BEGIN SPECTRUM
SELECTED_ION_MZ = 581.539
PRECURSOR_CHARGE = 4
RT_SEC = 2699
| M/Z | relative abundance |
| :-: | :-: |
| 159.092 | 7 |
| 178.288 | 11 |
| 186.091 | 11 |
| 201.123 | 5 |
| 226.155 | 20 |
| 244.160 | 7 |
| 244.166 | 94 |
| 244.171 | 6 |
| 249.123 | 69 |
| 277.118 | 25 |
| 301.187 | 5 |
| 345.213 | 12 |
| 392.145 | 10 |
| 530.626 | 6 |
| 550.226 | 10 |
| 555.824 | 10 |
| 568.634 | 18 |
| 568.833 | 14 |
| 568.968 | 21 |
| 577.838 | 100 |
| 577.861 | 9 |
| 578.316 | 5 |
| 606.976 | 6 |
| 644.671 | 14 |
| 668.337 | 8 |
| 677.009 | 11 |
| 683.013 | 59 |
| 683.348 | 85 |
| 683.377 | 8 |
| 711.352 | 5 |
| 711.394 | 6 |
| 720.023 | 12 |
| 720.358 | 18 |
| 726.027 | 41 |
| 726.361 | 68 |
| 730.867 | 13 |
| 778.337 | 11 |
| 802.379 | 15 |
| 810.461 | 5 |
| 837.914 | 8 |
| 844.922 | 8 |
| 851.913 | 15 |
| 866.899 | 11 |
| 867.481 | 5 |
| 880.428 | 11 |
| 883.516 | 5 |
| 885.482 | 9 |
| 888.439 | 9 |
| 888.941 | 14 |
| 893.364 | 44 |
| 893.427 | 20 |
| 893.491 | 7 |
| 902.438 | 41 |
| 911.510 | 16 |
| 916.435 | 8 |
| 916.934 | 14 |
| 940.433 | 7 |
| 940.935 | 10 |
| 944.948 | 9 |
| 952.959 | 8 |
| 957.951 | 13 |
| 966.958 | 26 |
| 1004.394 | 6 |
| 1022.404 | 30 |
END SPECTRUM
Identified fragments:
- 244.166: y2
- 345.213: y3
- 885.482: y8
- 577.838: y10^2+
- 568.634: y14^3+
- 606.976: y15^3+
- 644.671: y16^3+
- 683.013: y17^3+
- 726.027: y18^3+
- 277.118: b2
- 392.145: b3
- 940.433: b15^2+
- 226.155: y2-18
- 867.481: y8-18
- 568.833: y10-18^2+
- 249.123: a2
- 201.123: internal-VT
- 550.226: internal-DDRY
- 159.092: W immonium
- 568.968: y14^3+ isotope
- 683.348: y17^3+ isotope
- 726.361: y18^3+ isotope
- 940.935: b15^2+ isotope
Peptide: FEDLDDRYDLRPSAWVTPK
Confidence: 0.99
Explained intensity: 58% | Protein match: Glucans biosynthesis protein G (mdoG, P67556) | Protein positions: 322-340 | Neutral mass: 2322.127 Da

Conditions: Organism(s): Escherichia coli. The sample: run type: fraction series; strain: K12; material: affinity pull-down eluate from cell lysate; genotype: SPA-tagged yacL; treatment: anti-FLAG pull-down, bait YacL; extract: sulfo-SDA crosslinked tryptic peptides, peptide size exclusion fraction; fraction: SEC fraction 08. The enzyme used for digestion was trypsin. Spectra were acquired on Orbitrap Fusion Lumos.